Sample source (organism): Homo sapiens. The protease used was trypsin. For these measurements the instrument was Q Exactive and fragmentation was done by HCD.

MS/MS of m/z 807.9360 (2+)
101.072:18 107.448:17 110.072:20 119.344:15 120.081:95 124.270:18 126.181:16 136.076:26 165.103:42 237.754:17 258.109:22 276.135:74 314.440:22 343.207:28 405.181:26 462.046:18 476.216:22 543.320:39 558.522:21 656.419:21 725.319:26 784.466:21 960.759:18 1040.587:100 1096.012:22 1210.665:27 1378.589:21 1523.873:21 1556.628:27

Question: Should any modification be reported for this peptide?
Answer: Yes, record a heavy SILAC label on K16.

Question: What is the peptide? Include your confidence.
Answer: FQEAVGQAGAISITSK(+8.01)
ID confidence: 0.99
Alternative assignments: nothing close

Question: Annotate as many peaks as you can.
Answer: 343.207 -> y3, 543.320 -> y5, 656.419 -> y6, 784.466 -> y8, 1040.587 -> y11, 276.135 -> b2, 405.181 -> b3, 476.216 -> b4, 258.109 -> int. QE, 101.072 -> imm. Q, 120.081 -> imm. F

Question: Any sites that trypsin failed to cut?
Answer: None.